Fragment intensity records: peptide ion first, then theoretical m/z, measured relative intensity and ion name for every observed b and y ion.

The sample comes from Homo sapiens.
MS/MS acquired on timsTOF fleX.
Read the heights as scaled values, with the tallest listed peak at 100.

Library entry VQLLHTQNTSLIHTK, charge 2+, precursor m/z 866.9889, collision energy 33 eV
341.218 = 53 <b3>
454.302 = 100 <b4>
498.303 = 59 <y4>
591.361 = 32 <b5>
913.510 = 27 <y8>
934.510 = 29 <b8>
1235.674 = 9 <b11>
1348.758 = 30 <b12>

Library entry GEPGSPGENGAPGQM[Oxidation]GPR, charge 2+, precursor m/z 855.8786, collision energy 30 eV
428.178 = 100 <b5>
711.294 = 43 <b8>
758.361 = 63 <y7>
825.337 = 44 <b9>
953.396 = 77 <b11>
1283.580 = 57 <y13>

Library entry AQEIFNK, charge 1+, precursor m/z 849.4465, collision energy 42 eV
261.156 = 100 <y2>
329.146 = 60 <b3>
408.224 = 49 <y3>
442.230 = 48 <b4>
521.308 = 44 <y4>
589.298 = 80 <b5>
650.351 = 17 <y5>
703.341 = 8 <b6>

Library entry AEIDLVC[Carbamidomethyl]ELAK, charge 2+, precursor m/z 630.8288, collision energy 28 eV
314.171 = 40 <b3>
429.198 = 71 <b4>
460.277 = 56 <y4>
542.282 = 17 <b5>
620.307 = 72 <y5>
641.350 = 57 <b6>
719.376 = 40 <y6>
832.460 = 24 <y7>
947.487 = 100 <y8>
1043.508 = 19 <b9>
1060.571 = 19 <y9>